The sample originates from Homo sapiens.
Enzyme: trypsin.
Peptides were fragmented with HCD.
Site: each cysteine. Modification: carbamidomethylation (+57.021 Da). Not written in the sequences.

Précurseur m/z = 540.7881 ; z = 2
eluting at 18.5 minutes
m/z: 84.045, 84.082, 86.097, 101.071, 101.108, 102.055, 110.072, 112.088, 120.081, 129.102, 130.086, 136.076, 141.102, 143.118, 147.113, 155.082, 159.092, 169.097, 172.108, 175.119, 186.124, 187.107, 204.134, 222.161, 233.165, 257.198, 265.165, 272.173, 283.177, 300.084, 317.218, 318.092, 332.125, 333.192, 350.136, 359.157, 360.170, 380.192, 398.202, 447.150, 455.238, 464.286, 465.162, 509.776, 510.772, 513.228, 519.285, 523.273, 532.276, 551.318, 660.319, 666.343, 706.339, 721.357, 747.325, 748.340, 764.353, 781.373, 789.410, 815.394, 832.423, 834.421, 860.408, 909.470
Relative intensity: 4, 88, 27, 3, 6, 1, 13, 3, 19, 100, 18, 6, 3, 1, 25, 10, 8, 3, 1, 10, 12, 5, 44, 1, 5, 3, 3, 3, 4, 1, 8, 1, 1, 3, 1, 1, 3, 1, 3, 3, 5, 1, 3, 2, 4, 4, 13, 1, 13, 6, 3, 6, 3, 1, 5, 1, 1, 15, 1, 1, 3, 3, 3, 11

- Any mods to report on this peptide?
  Yes, the peptide has carbamylation on the N-terminus.

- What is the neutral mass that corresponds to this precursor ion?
  1079.562 Da = 2 × (m/z − 1.00728).

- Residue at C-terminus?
  Lysine (K).

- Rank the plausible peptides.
  [Carbamyl]-KKDDSFLGK
Match confidence: 99%
Competing matches: none

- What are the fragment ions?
  129.102 = y(1)-H2O, 84.082 = imm. K-NH3, 204.134 = y(2), 86.097 = imm. L/I, 147.113 = y(1), 120.081 = imm. F, 130.086 = y(1)-NH3, 781.373 = y(7), 532.276 = precursor-NH3(2+), 186.124 = y(2)-H2O, 909.470 = y(8), 317.218 = y(3), 101.108 = imm. K, 551.318 = y(5), 666.343 = y(6), 455.238 = y(8)(2+), 747.325 = b(6)-NH3, 187.107 = y(2)-NH3, 283.177 = b(2)-NH3, 513.228 = b(4)-NH3, 465.162 = internal DDSF, 398.202 = b(3)-NH3, 860.408 = b(7)-NH3, 359.157 = internal KDD, 332.125 = internal DSF-H2O, 464.286 = y(4), 318.092 = internal DDS, 764.353 = b(6), 172.108 = b(1), 300.084 = internal DDS-H2O, 350.136 = internal DSF

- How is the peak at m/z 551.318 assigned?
  The ion y(5) accounts for m/z 551.318: the last 5 residues (SFLGK), charge 1+.